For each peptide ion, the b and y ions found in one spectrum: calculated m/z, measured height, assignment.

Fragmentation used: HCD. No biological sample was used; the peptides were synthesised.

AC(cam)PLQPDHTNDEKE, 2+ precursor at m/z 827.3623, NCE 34
232.075	39	b2
276.155	17	y2
329.128	7	b3
405.198	7	y3
442.212	11	b4
663.302	10	y11++
711.828	20	y12++
872.374	27	y7
1020.457	14	b9
1084.454	100	y9
1422.650	35	y12

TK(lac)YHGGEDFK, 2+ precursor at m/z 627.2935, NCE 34
147.113	23	y1
294.181	79	y2
409.208	24	y3
538.251	4	y4
595.272	20	y5
652.294	100	y6

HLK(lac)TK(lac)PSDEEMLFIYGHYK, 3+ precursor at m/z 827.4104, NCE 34
147.113	8	y1
251.150	16	b2
310.176	18	y2
376.719	2	b5++
425.245	2	b6++
447.235	17	y3
451.266	12	b3
504.257	27	y4
526.275	3	b8++
552.314	17	b4
590.796	12	b9++
655.317	11	b10++
667.320	50	y5
720.837	2	b11++
752.430	100	b5
780.404	35	y6
927.472	64	y7
936.515	10	b7
1040.556	32	y8
1051.542	16	b8
1171.597	17	y9
1180.584	12	b9
1300.639	5	y10
1309.627	43	b10
1429.682	3	y11
1440.667	22	b11
1544.709	3	y12
1553.752	4	b12
1728.794	3	y14

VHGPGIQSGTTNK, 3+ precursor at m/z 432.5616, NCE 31
119.071	2	b2++
147.113	82	y1
224.619	2	b5++
232.129	4	y4++
237.135	41	b2
260.640	3	y5++
261.156	34	y2
281.161	14	b6++
294.156	38	b3
304.156	8	y6++
362.203	53	y3
368.185	12	y7++
388.706	1	b8++
391.209	13	b4
448.230	100	b5
453.238	2	y9++
463.251	15	y4
501.764	1	y10++
518.265	1	b11++
520.273	45	y5
561.314	92	b6
607.305	93	y6
689.373	7	b7
735.363	10	y7

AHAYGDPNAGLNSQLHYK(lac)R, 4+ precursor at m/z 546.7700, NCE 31
175.119	64	y1
209.103	44	b2
280.140	19	b3
338.182	16	y4++
375.235	12	y2
394.724	6	y5++
449.196	2	b9++
500.225	1	b5
502.270	28	y7++
534.249	6	b11++
538.298	43	y3
559.291	52	y8++
562.285	9	y14+++
615.252	100	b6
615.833	3	y9++
644.344	81	y10++
659.326	5	y17+++
675.357	80	y4
679.862	23	y11++
712.305	15	b7
736.884	2	y12++
788.441	24	y5
826.348	18	b8
916.500	6	y6
954.406	11	b10
1003.532	7	y7
1117.575	14	y8

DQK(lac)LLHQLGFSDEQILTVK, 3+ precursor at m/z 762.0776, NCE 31
147.113	77	y1
244.093	34	b2
347.229	29	y3
404.222	4	b6++
444.209	100	b3
460.313	45	y4
573.397	31	y5
670.377	16	b5
701.456	13	y6
727.867	33	b12++
945.525	20	y8
1032.557	21	y9
1179.626	6	y10
1236.647	16	y11

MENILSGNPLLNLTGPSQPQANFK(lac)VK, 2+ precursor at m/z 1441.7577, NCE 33
375.133	25	b3
488.217	25	b4
707.409	27	y5
1003.557	100	y8
1315.700	22	y11
1372.722	45	y12
1473.770	34	y13

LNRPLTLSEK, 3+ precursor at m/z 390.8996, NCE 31
147.113	92	y1
182.097	1	y3++
228.134	5	b2
238.639	1	y4++
297.690	1	b5++
348.214	4	b6++
363.187	37	y3
384.235	11	b3
404.756	1	b7++
472.282	16	y8++
476.271	26	y4
481.288	6	b4
512.793	3	b9++
529.304	100	y9++
577.319	27	y5
594.372	10	b5
690.403	1	y6
695.420	10	b6
787.456	6	y7

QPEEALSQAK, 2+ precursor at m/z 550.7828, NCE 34
147.113	100	y1
218.150	14	y2
226.119	20	b2
486.753	41	y9++
617.362	53	y6
746.404	76	y7
755.357	21	b7

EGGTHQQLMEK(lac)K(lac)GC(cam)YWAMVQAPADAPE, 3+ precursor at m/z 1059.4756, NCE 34
245.113	100	y2
316.150	5	y3
426.204	7	b8++
482.199	2	b5
599.267	9	y6
610.258	3	b6
738.317	4	b7
851.401	7	b8
982.441	4	b9
1111.484	8	b10
1311.600	7	b11
1511.716	4	b12

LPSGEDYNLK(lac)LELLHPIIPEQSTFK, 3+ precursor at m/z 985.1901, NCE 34
147.113	12	y1
211.144	21	b2
294.181	13	y2
298.176	5	b3
355.198	5	b4
395.229	5	y3
482.261	9	y4
580.322	2	y10++
595.290	11	b10++
599.267	4	b6
610.320	9	y5
648.851	8	y11++
651.832	3	b11++
716.354	3	b12++
739.362	3	y6
836.415	91	y7
876.373	13	b8
946.494	4	b16++
949.499	16	y8
983.056	8	y16++
989.457	7	b9
1003.036	3	b17++
1039.598	3	y17++
1059.578	7	b18++
1062.583	8	y9
1096.620	6	y18++
1159.636	100	y10
1172.625	3	b20++
1178.152	7	y19++
1189.573	15	b10
1296.695	22	y11
1328.697	4	y22++
1372.213	8	y23++
1409.779	8	y12
1420.740	5	y24++
1431.700	10	b12
1544.784	5	b13
1651.905	5	y14
1657.868	3	b14
1764.990	7	y15

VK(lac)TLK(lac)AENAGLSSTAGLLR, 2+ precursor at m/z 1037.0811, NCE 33
175.119	21	y1
288.203	7	y2
300.192	49	b2
401.239	43	b3
401.287	2	y3
458.309	13	y4
514.324	9	b4
529.346	8	y5
630.393	6	y6
714.440	6	b5
717.425	13	y7
785.477	3	b6
804.457	35	y8
914.519	2	b7
917.541	11	y9
974.563	56	y10
1028.562	2	b8
1045.600	30	y11
1099.599	4	b9
1159.643	46	y12
1288.686	53	y13
1359.723	100	y14
1559.839	38	y15
1672.923	18	y16
1773.970	27	y17

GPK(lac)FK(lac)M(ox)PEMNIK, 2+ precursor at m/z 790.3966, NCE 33
147.113	75	y1
155.081	20	b2
260.197	33	y2
355.198	100	b3
374.240	11	y3
502.266	12	b4
505.280	19	y4
702.382	12	b5
713.359	4	y10++
731.376	72	y6
761.886	5	y11++
849.417	15	b6
878.411	26	y7
1078.527	27	y8
1225.596	26	y9
1425.712	7	y10